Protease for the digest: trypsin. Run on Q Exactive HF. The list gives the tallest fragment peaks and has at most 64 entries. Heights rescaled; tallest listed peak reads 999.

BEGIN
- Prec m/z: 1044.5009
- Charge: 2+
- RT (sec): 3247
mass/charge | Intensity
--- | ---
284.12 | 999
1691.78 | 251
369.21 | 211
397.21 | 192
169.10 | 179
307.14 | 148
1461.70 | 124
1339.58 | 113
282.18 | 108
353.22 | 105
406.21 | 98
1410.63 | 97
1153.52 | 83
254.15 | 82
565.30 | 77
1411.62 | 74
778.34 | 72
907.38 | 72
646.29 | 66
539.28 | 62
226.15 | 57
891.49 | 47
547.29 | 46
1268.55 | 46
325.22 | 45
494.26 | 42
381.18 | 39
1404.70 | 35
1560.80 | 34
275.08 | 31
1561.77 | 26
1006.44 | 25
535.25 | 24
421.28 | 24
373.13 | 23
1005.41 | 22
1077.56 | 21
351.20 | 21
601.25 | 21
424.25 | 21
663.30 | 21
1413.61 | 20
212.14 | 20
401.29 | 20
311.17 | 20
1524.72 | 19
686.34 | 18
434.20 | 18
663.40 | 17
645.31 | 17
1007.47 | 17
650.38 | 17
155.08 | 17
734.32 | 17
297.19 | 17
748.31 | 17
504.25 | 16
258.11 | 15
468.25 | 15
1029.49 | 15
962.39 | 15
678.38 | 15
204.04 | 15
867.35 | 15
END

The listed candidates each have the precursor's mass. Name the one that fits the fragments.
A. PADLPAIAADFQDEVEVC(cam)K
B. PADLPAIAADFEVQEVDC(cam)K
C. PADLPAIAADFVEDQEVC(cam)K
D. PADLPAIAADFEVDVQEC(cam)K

Final answer: C, PADLPAIAADFVEDQEVC(cam)K. The matched b and y ions number 15 for A, 14 for B, 18 for C and 15 for D.

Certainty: 99%
Interpreted peaks:
| m/z | ion |
|---|---|
| 307.14 | y2 |
| 406.21 | y3 |
| 535.25 | y4 |
| 663.30 | y5 |
| 778.34 | y6 |
| 907.38 | y7 |
| 1006.44 | y8 |
| 1153.52 | y9 |
| 1268.55 | y10 |
| 1339.58 | y11 |
| 1410.63 | y12 |
| 1691.78 | y15 |
| 169.10 | b2 |
| 284.12 | b3 |
| 397.21 | b4 |
| 494.26 | b5 |
| 565.30 | b6 |
| 678.38 | b7 |
| 645.31 | y5-H2O |
| 646.29 | y5-NH3 |
| 547.29 | b6-H2O |
| 369.21 | a4 |
| 258.11 | int. QE |
| 282.18 | int. LPA |
| 353.22 | int. PAIA |
| 373.13 | int. EDQ |
| 424.25 | int. PAIAA |
| 539.28 | int. PAIAAD |